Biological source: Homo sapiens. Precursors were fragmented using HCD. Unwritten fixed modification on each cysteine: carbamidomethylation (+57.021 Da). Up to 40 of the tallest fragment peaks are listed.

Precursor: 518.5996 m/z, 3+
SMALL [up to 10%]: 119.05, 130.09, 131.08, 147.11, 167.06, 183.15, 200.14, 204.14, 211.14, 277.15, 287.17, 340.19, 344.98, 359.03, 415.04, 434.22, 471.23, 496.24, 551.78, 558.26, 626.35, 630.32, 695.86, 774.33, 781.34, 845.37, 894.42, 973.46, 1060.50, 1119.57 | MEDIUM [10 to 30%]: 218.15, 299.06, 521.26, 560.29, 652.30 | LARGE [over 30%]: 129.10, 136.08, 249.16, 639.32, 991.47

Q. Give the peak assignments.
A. 147.11 is y1 +K; 218.15 is y2 +A; 434.22 is y4 +SE; 521.26 is y5 +S; 652.30 is y6 +M; 781.34 is y7 +E; 894.42 is y8 +L; 991.47 is y9 +P; 496.24 is y9²⁺; 1119.57 is y10 +K; 560.29 is y10²⁺; 639.32 is y12²⁺ +SA; 695.86 is y13²⁺ +I; 277.15 is b2 +YI; 129.10 is y1-H2O; 130.09 is y1-NH3; 200.14 is y2-H2O; 973.46 is y9-H2O; 630.32 is y12-H2O²⁺; 551.78 is b10-H2O²⁺; 249.16 is a2; 183.15 is int(PL-CO); 211.14 is int(PL); 287.17 is int(SAK); 340.19 is int(PLE); 471.23 is int(PLEM); 558.26 is int(PLEMS); 136.08 is imm(Y)

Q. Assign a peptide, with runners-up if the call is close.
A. YISAKPLEMSSEAK
Confidence: 0.99

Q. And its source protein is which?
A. StAR-related lipid transfer protein 7, mitochondrial (STARD7, Q9NQZ5), residues 335 to 348.

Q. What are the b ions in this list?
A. b2.

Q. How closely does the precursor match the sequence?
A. Error -2.4 ppm vs. calculated m/z 518.6008.

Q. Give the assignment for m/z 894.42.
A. m/z 894.42, ion y8, the last 8 residues (LEMSSEAK), charge 1+.